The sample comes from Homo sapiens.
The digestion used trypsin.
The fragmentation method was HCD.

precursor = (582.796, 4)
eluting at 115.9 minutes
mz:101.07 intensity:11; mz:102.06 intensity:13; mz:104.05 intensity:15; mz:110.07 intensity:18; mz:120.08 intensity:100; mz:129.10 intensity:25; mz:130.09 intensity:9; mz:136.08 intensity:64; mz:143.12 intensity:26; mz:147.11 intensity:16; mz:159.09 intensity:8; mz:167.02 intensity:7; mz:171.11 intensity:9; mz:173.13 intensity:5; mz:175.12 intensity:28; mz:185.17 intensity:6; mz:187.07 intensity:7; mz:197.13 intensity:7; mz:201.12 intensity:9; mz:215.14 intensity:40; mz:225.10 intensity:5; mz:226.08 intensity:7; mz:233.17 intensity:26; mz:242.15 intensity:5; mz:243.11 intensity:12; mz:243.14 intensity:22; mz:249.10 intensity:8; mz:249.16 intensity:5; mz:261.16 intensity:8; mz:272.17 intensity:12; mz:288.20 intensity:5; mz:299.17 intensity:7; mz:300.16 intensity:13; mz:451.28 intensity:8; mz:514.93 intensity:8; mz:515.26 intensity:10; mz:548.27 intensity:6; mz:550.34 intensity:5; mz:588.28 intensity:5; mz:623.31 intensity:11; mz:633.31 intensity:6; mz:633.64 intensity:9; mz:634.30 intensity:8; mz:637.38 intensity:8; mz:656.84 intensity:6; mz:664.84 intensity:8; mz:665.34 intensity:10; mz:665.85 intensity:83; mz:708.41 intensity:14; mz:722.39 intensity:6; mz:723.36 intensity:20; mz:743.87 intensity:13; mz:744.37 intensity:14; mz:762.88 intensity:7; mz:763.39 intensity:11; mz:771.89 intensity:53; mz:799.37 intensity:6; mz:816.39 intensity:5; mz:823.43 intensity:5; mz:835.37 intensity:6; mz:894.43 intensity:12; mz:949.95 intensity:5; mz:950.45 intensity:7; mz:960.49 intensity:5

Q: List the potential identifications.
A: IEGIQNMPN[+0.9840]VRDHDASVYLR
Conf.: high
Also possible: nothing close

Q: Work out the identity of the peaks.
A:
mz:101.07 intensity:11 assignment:imm. Q; mz:102.06 intensity:13 assignment:imm. E; mz:104.05 intensity:15 assignment:imm. M; mz:110.07 intensity:18 assignment:imm. H; mz:120.08 intensity:100 assignment:n/a; mz:129.10 intensity:25 assignment:n/a; mz:130.09 intensity:9 assignment:n/a; mz:136.08 intensity:64 assignment:imm. Y; mz:143.12 intensity:26 assignment:int GI-CO; mz:147.11 intensity:16 assignment:n/a; mz:159.09 intensity:8 assignment:n/a; mz:167.02 intensity:7 assignment:n/a; mz:171.11 intensity:9 assignment:int GI; mz:173.13 intensity:5 assignment:n/a; mz:175.12 intensity:28 assignment:y1; mz:185.17 intensity:6 assignment:n/a; mz:187.07 intensity:7 assignment:int EG; mz:197.13 intensity:7 assignment:n/a; mz:201.12 intensity:9 assignment:n/a; mz:215.14 intensity:40 assignment:a2; mz:225.10 intensity:5 assignment:n/a; mz:226.08 intensity:7 assignment:n/a; mz:233.17 intensity:26 assignment:n/a; mz:242.15 intensity:5 assignment:int IQ; mz:243.11 intensity:12 assignment:int QN; mz:243.14 intensity:22 assignment:b2; mz:249.10 intensity:8 assignment:n/a; mz:249.16 intensity:5 assignment:n/a; mz:261.16 intensity:8 assignment:n/a; mz:272.17 intensity:12 assignment:n/a; mz:288.20 intensity:5 assignment:y2; mz:299.17 intensity:7 assignment:int GIQ; mz:300.16 intensity:13 assignment:b3; mz:451.28 intensity:8 assignment:n/a; mz:514.93 intensity:8 assignment:y13(3+); mz:515.26 intensity:10 assignment:y13(3+) 13C; mz:548.27 intensity:6 assignment:n/a; mz:550.34 intensity:5 assignment:y4; mz:588.28 intensity:5 assignment:n/a; mz:623.31 intensity:11 assignment:n/a; mz:633.31 intensity:6 assignment:n/a; mz:633.64 intensity:9 assignment:n/a; mz:634.30 intensity:8 assignment:n/a; mz:637.38 intensity:8 assignment:n/a; mz:656.84 intensity:6 assignment:y11-H2O(2+); mz:664.84 intensity:8 assignment:n/a; mz:665.34 intensity:10 assignment:n/a; mz:665.85 intensity:83 assignment:y11(2+); mz:708.41 intensity:14 assignment:y6; mz:722.39 intensity:6 assignment:n/a; mz:723.36 intensity:20 assignment:y12(2+); mz:743.87 intensity:13 assignment:n/a; mz:744.37 intensity:14 assignment:n/a; mz:762.88 intensity:7 assignment:y13-H2O(2+); mz:763.39 intensity:11 assignment:y13-H2O(2+) 13C; mz:771.89 intensity:53 assignment:y13(2+); mz:799.37 intensity:6 assignment:n/a; mz:816.39 intensity:5 assignment:n/a; mz:823.43 intensity:5 assignment:n/a; mz:835.37 intensity:6 assignment:n/a; mz:894.43 intensity:12 assignment:y15(2+); mz:949.95 intensity:5 assignment:y16-NH3(2+); mz:950.45 intensity:7 assignment:y16-NH3(2+) 13C; mz:960.49 intensity:5 assignment:y8

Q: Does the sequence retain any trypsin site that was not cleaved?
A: Cleavage did not occur after R11; the total is 1.

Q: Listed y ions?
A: y1, y2, y4, y6, y8, y11, y12, y13 and y15.

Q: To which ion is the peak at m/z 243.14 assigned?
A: The peak at m/z 243.14 is assigned to b2, which represents the first 2 residues (IE), charge 1+.